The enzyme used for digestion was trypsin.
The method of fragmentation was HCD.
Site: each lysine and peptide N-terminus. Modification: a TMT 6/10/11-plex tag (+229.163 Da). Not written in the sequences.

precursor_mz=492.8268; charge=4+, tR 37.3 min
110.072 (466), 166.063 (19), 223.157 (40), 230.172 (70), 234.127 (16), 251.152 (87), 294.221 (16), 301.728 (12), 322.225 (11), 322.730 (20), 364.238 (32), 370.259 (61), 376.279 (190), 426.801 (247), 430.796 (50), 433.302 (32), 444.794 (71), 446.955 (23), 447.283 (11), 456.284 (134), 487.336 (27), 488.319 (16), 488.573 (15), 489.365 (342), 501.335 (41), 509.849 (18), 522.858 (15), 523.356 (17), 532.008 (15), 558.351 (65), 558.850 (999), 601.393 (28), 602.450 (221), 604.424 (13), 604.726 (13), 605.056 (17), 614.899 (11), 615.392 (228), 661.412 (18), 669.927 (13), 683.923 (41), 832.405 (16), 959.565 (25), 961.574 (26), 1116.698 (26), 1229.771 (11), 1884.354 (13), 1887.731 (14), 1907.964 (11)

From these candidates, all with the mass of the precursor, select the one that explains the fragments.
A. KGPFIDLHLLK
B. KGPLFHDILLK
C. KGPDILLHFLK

It's A: KGPFIDLHLLK. Ion types: b and y; matched: 16 for A, 9 for B and 4 for C.

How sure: 99%
Labelled peaks: y1 (376.279) | y2 (489.365) | y3 (602.450) | y3^2+ (301.728) | y4^2+ (370.259) | y5^2+ (426.801) | b1^2+ (294.221) | b2^2+ (322.730) | b4^2+ (444.794) | b5^2+ (501.335) | b6 (1116.698) | b6^2+ (558.850) | b7 (1229.771) | b7^2+ (615.392) | b8^2+ (683.923) | b8^3+ (456.284) | p-H2O^4+ (488.319) | p-NH3^4+ (488.573) | int. LH-CO (223.157) | int. LH (251.152) | int. LHL (364.238) | imm(H) (110.072) | whole tag (230.172)